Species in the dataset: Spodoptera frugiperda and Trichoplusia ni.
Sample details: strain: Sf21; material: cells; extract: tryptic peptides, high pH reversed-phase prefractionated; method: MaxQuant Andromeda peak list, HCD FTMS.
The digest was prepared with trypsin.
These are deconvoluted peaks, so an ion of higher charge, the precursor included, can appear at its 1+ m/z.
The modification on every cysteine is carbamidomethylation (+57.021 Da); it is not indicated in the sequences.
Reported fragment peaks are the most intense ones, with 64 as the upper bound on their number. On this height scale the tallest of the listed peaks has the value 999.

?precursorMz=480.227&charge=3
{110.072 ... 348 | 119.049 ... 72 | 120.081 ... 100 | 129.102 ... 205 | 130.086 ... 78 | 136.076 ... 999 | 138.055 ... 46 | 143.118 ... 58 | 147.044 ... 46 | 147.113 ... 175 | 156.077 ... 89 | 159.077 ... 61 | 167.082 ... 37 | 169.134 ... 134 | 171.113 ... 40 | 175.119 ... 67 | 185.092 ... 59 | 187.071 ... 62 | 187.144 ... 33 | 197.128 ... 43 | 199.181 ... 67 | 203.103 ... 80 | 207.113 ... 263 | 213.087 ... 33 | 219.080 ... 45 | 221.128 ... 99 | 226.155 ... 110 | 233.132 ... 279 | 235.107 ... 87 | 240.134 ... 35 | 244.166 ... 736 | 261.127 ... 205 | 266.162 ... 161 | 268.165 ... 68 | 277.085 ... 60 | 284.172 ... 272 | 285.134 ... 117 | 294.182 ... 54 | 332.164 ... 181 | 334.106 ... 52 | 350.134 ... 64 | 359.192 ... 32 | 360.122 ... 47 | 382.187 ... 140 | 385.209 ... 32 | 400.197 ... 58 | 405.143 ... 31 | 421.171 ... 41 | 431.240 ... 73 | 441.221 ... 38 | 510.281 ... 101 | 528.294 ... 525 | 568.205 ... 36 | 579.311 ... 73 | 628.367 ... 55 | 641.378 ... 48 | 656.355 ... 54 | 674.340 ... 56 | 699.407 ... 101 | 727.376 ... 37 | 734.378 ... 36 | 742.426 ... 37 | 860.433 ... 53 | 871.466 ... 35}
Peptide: YADAM[Oxidation]ETIPFHK - 0.99
Chemical formula: C65H95N15O20S; Monoisotopic mass: 1437.6599 Da; Explained intensity: 56%; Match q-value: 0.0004; Neutral mass: 1437.659 Da
Ion assignments: 147.113 is y1 | 284.172 is y2 | 431.240 is y3 | 528.294 is y4 | 641.378 is y5 | 742.426 is y6 | 871.466 is y7 | 235.107 is b2 | 350.134 is b3 | 421.171 is b4 | 568.205 is b5 | 129.102 is y1-H2O | 130.086 is y1-NH3 | 266.162 is y2-H2O | 510.281 is y4-H2O | 207.113 is a2 | 159.077 is internal AD-CO | 187.071 is internal AD | 219.080 is internal AM[Oxidation] | 277.085 is internal M[Oxidation]E | 285.134 is internal FH | 334.106 is internal DAM[Oxidation] | 382.187 is internal PFH | 405.143 is internal ADAM[Oxidation] | 110.072 is imm(H) | 120.081 is imm(F) | 136.076 is imm(Y)